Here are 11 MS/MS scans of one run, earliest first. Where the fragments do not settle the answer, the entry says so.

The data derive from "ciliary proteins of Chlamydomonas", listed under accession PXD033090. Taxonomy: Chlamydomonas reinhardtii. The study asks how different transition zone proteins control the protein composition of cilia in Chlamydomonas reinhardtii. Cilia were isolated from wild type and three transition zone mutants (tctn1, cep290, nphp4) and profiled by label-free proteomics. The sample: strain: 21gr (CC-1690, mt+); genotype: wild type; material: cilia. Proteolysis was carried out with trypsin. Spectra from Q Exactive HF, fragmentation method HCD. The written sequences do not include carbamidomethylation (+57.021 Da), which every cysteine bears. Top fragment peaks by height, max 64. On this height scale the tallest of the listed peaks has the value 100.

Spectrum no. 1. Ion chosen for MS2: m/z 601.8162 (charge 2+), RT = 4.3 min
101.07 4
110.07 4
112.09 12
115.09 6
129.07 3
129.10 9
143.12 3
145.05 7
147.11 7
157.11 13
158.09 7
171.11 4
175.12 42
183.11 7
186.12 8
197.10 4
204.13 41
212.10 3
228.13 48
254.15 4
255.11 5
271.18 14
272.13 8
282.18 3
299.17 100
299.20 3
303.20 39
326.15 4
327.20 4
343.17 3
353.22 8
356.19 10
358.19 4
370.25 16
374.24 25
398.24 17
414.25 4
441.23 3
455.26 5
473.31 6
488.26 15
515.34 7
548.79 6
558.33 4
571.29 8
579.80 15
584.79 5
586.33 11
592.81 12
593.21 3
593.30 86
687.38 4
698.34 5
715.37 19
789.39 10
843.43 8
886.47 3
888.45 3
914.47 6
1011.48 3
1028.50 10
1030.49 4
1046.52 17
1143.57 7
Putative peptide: RNSSNELLNR (favoured)
Peak identities: 112.09 (R-NH3 immonium), 157.11 (y1-H2O+), 158.09 (y1-NH3+), 175.12 (y1+), 272.13 (y2-NH3+), 592.81 (p-H2O++), 593.30 (p-NH3++), 886.47 (a8+), 914.47 (b8+), 1011.48 (b9-NH3+), 1028.50 (b9+), 1046.52 (y9+)

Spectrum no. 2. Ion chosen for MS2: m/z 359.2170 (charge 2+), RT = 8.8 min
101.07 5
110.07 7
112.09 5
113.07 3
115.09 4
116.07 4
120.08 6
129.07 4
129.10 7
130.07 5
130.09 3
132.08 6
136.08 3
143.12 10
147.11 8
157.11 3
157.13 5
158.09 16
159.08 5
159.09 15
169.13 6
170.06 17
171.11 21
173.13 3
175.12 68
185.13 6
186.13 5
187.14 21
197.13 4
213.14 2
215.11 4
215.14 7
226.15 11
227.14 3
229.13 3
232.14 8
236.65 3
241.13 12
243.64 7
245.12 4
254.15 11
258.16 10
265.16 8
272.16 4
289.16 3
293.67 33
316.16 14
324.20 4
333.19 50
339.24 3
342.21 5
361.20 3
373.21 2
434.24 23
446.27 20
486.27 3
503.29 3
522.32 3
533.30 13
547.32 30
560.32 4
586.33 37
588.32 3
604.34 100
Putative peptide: IASITGR (probable)
Peak identities: 112.09 (R-NH3 immonium), 157.11 (y1-H2O+), 157.13 (a2+), 158.09 (y1-NH3+), 159.08 (int AS), 175.12 (y1+), 185.13 (b2+), 187.14 (int IT-CO), 197.13 (int IT-H2O), 215.11 (y2-NH3+), 215.14 (int IT), 232.14 (y2+), 254.15 (b3-H2O+), 272.16 (b3+), 293.67 (y6-H2O++), 316.16 (y3-NH3+), 333.19 (y3+), 373.21 (int ASIT), 446.27 (y4+), 533.30 (y5+), 586.33 (y6-H2O+), 604.34 (y6+)

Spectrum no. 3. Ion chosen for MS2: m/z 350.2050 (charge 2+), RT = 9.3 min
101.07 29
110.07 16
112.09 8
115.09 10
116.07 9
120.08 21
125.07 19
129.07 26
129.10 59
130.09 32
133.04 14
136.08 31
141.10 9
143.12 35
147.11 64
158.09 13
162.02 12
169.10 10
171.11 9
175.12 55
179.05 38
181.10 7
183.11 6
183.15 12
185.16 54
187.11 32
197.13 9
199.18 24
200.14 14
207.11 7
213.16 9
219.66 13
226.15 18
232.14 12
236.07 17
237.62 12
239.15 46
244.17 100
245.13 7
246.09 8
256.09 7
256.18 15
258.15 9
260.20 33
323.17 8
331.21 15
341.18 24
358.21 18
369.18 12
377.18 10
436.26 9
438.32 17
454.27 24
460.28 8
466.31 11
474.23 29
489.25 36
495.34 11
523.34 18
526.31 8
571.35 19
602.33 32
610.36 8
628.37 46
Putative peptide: no confident match

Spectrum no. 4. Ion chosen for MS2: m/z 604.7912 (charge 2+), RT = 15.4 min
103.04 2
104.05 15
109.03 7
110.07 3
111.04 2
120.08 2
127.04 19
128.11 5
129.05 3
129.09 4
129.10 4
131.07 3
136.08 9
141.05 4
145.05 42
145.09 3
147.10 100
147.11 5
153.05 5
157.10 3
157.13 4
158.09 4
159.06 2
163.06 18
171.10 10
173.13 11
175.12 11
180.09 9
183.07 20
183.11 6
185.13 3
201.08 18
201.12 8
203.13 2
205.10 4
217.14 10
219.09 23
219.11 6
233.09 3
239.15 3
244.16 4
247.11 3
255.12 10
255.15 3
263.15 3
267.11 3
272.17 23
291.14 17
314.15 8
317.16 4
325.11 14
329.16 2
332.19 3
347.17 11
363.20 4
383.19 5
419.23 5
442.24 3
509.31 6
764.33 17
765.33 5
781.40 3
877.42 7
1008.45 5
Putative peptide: VTMICNASGGAK (probable)
Peak identities: 104.05 (M immonium), 129.10 (y1-H2O+), 147.11 (y1+), 173.13 (a2+), 183.11 (b2-H2O+), 201.12 (b2+), 314.15 (b3-H2O+), 332.19 (y4+), 419.23 (y5+), 764.33 (y8+), 877.42 (y9+), 1008.45 (y10+)

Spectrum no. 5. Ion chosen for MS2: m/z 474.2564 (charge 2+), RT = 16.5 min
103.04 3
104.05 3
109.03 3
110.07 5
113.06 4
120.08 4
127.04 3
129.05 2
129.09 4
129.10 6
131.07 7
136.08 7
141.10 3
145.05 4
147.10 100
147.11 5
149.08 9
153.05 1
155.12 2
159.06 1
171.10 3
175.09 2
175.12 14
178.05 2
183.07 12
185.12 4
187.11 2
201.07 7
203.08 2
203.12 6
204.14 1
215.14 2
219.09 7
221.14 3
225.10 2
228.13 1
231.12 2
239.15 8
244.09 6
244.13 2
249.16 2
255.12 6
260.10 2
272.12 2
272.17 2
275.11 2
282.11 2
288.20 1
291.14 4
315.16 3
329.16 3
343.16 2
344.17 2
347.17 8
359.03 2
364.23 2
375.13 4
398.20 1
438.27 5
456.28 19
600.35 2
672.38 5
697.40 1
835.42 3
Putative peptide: QFAANQLR (uncertain)
Peak identities: 120.08 (F immonium), 175.12 (y1+), 288.20 (y2+), 329.16 (b3-H2O+), 347.17 (b3+), 672.38 (y6+)

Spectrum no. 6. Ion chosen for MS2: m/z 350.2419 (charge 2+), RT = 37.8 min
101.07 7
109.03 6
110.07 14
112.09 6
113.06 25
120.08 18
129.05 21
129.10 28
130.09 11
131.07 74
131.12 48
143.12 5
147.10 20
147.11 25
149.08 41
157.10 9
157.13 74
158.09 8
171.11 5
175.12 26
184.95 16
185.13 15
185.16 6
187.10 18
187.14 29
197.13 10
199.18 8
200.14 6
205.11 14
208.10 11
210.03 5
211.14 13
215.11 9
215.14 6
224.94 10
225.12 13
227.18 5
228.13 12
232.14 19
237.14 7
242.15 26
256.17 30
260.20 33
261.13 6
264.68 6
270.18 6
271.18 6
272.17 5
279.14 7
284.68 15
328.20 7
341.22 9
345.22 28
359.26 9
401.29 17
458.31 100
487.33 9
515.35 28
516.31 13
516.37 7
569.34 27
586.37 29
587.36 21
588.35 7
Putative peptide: ALGVVLK (favoured); else ALALAIK (outside chance)
Peak identities for the first candidate: 129.10 (y1-H2O+), 130.09 (y1-NH3+), 147.11 (y1+), 157.13 (a2+), 185.13 (b2+), 242.15 (b3+), 260.20 (y2+), 341.22 (b4+), 359.26 (y3+), 515.35 (y5+)

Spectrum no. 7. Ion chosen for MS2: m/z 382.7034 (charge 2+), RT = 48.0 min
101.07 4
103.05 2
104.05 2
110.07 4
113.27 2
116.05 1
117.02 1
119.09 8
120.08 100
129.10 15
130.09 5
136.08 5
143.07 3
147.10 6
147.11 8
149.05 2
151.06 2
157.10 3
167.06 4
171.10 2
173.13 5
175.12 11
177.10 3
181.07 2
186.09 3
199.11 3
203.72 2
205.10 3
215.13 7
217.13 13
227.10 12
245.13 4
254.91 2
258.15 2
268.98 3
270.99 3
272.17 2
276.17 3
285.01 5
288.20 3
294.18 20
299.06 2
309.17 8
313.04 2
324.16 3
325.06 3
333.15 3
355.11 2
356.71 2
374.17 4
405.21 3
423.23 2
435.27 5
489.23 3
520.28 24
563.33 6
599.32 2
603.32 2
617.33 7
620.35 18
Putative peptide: no reliable match

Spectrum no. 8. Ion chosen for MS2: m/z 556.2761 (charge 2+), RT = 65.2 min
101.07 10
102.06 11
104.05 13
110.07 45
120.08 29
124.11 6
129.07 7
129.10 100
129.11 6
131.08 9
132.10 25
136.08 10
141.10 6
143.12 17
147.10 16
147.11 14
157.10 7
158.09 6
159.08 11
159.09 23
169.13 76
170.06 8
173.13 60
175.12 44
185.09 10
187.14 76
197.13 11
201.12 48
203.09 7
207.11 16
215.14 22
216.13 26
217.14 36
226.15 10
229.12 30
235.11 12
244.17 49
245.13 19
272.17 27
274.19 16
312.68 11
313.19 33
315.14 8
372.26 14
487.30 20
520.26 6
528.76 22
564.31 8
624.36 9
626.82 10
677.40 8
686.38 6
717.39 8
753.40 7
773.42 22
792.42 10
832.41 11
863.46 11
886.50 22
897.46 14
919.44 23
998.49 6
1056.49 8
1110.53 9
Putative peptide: none found

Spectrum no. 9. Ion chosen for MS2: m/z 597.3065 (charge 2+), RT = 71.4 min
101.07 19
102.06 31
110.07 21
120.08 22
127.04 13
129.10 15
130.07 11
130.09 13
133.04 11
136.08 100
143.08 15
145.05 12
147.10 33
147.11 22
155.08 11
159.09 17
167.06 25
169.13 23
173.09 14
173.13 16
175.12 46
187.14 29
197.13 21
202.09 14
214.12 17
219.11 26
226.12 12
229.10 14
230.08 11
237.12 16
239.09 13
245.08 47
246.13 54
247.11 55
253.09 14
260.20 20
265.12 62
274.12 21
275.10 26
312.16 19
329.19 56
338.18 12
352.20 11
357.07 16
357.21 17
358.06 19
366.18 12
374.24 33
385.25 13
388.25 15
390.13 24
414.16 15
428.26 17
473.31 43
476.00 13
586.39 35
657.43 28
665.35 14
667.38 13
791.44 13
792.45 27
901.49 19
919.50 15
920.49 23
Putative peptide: EYDEAIVNLK (secure)
Peak identities: 102.06 (a1+), 129.10 (y1-H2O+), 130.09 (y1-NH3+), 136.08 (Y immonium), 147.11 (y1+), 260.20 (y2+), 265.12 (a2+), 275.10 (b2-H2O+), 357.21 (y3-NH3+), 374.24 (y3+), 390.13 (b3-H2O+), 473.31 (y4+), 586.39 (y5+), 657.43 (y6+), 901.49 (y8+)

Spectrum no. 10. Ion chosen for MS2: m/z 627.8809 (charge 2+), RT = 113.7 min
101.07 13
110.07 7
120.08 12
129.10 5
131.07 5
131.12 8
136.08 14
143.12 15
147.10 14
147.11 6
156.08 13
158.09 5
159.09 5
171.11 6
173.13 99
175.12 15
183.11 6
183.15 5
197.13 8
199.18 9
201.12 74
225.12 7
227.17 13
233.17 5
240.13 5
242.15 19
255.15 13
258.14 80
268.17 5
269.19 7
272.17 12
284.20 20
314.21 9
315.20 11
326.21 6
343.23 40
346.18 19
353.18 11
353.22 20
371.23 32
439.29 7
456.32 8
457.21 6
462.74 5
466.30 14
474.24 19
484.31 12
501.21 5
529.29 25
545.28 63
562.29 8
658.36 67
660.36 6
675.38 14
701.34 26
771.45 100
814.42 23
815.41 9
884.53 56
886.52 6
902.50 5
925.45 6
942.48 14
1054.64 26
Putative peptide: LLSGLGIANQLR (favoured); else LLSGLIGANQLR (outside chance)
Peak identities for the first candidate: 101.07 (Q immonium), 158.09 (y1-NH3+), 175.12 (y1+), 199.18 (a2+), 227.17 (b2+), 240.13 (int LSG-H2O), 242.15 (int GIA), 258.14 (int LSG), 284.20 (int LGI), 314.21 (b3+), 343.23 (a4+), 353.22 (b4-H2O+), 371.23 (b4+), 456.32 (a5+), 466.30 (b5-H2O+), 484.31 (b5+), 771.45 (y7+), 884.53 (y8+)
Further peaks fit a co-eluting peptide: SLLQLGDAWPR (2+, m/z 628.34): 201.12 (b2+), 272.17 (y2+), 529.29 (y4+), 701.34 (y6+), 814.42 (y7+), 942.48 (y8+)

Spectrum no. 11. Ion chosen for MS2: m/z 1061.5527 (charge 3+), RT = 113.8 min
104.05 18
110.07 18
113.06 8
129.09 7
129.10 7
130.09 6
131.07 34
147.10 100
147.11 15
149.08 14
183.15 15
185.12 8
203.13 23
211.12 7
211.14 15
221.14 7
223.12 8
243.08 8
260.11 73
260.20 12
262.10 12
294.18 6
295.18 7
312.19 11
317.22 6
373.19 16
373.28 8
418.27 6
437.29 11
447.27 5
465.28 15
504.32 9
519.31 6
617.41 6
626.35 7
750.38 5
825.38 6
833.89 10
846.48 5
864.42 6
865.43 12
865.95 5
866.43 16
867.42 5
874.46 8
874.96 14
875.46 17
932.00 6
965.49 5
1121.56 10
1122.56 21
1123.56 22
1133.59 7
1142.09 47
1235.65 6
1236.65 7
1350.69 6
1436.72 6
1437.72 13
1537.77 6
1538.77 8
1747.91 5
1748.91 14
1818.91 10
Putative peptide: no peptide assigned
Several fragments fit a peptide of similar m/z: MQLPLTSNLGTVNCATTGIK (2+, m/z 1060.05): 147.11 (y1+), 260.11 (b2+), 260.20 (y2+), 317.22 (y3+), 373.19 (b3+), 418.27 (y4+), 519.31 (y5+), 750.38 (y7+), 864.42 (y8+), 1121.56 (y11+)